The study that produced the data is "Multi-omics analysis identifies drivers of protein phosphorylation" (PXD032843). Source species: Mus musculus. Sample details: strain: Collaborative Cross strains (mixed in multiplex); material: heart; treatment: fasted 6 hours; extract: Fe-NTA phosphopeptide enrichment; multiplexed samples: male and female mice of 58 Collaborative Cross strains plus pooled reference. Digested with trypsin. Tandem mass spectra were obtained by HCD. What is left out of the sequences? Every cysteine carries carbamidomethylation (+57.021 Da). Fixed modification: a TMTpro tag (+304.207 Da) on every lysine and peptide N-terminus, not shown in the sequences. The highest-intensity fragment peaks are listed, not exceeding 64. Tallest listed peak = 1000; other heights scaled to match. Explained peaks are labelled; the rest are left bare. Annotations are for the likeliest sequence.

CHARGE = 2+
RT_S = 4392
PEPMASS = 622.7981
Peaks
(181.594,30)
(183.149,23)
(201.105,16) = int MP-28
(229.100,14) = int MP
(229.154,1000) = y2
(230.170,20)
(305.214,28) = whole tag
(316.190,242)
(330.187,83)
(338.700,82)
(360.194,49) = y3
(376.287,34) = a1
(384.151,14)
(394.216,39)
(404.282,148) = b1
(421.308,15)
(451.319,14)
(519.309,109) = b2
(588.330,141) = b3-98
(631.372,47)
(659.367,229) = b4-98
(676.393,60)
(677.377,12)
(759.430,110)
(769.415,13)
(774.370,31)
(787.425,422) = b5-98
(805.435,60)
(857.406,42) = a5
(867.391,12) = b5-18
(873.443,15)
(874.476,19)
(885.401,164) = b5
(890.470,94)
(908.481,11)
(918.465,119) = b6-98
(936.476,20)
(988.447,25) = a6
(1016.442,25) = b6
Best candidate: VDS[Phospho]AQMPL (99%)
Elemental formula: C44[13C]7H87N10[15N]2O19PS | Calculated monoisotopic mass: 1243.5844 Da | Matched intensity: 71% | Bonds covered: 4 of 7 | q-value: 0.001 | Organism: Mus musculus | Order taken from the database: S3-Q5, P7-L8